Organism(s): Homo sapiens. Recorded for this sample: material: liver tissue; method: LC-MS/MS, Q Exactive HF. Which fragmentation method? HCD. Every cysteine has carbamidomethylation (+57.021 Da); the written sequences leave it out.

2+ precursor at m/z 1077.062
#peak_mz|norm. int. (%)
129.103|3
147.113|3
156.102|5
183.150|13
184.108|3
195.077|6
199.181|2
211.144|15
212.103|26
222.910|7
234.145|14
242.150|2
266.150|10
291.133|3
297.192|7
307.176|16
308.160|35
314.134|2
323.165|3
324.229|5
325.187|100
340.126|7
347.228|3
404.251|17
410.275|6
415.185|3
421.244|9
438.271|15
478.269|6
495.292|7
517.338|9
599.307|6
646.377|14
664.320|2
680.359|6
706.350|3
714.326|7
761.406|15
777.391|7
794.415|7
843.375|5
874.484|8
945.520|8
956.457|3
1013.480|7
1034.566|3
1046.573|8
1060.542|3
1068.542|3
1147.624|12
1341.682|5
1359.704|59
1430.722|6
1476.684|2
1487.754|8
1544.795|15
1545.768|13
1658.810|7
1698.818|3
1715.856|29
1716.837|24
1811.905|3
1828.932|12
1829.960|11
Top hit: NPIIGNGGAPDTTALDELGLSK
Reliability: firm
Elemental formula: C92H153N25O34
Calculated mass: 2152.1012 Da
Explained intensity: 83%
Protein's organism: Homo sapiens
Precursor neutral mass: 2152.109 Da
Fragment ions: b3 325.187; y13 1359.704; b3-NH3 308.160; y18 1715.856; b2 212.103; y4 404.251; b3-H2O 307.176; b4 438.271; y16 1544.795; PI internal 211.144; y7 761.406; y6 646.377; y2 234.145; PI-CO internal 183.150; y11 1147.624; y19 1828.932; y5 517.338; b4-NH3 421.244; y15 1487.754; y8 874.484; y9 945.520; y10 1046.573; y17 1658.810; b5 495.292; b9 794.415; a3 297.192; b9-NH3 777.391; b5-NH3 478.269; y13++ 680.359; y14 1430.722; PDTTAL internal 599.307; a4 410.275; b2-NH3 195.077; y13-H2O 1341.682; PII internal 324.229; a2 184.108; y19-NH3 1811.905; y1 147.113; b8-NH3 706.350; y1-H2O 129.103; y18-NH3 1698.818; prec-NH3++ 1068.542; PDTT internal 415.185; y3 347.228; PDT internal 314.134